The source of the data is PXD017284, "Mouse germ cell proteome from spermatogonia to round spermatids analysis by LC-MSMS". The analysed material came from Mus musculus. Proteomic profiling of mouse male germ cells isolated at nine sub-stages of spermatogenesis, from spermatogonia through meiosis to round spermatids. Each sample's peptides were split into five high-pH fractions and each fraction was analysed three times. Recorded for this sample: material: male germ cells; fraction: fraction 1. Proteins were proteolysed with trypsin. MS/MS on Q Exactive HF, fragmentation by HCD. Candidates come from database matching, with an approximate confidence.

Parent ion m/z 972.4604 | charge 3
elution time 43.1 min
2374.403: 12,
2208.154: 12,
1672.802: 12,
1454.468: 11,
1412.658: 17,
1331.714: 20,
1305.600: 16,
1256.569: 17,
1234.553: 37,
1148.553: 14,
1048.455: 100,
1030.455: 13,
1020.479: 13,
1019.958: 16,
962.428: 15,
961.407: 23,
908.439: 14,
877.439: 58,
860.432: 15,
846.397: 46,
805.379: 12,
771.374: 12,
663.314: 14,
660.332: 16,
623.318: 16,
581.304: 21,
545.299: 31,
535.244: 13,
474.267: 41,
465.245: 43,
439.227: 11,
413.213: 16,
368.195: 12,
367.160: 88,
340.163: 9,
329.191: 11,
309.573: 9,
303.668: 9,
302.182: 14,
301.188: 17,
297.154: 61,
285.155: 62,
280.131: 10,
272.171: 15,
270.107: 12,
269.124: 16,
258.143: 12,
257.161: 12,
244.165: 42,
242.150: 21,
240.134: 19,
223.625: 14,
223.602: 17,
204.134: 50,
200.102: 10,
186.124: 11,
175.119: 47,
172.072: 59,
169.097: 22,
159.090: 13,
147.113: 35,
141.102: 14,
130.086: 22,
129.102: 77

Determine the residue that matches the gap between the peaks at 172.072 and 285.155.
The distance between the peaks is 113.083, which fits the residue mass of leucine or isoleucine (L/I), 113.084.

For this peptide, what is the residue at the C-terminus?
Lysine, K.

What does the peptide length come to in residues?
Number of residues: 32.

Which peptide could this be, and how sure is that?
GNLQPAPAQPPGDPAAQASVSN[Deamidated]GEDAGGGVGK
Probability: 0.99

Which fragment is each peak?
y1 (147.11) | y2 (204.13) | y6 (474.27) | y7 (545.30) | y8 (660.33) | y10 (846.40) | y12 (1048.46) | y14 (1234.55) | y15 (1305.60) | y23^2 (1019.96) | b2 (172.07) | b3 (285.16) | b4 (413.21) | b6 (581.30) | y1-H2O (129.10) | y1-NH3 (130.09) | y2-H2O (186.12) | y22-H2O^2 (962.43) | b9-NH3 (860.43) | a3 (257.16) | int(PA-CO) (141.10) | int(PA) (169.10) | int(AQ) (200.10) | int(APA) (240.13) | int(LQ) (242.15) | int(ASV) (258.14) | int(PGD) (270.11) | int(QPA) (297.15) | int(PPGD) (367.16) | int(APAQ) (368.20) | int(PAAQA) (439.23) | int(PAPAQ) (465.25)

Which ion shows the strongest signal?
m/z 1048.455: y12, the last 12 residues (SNGEDAGGGVGK), charge 1+.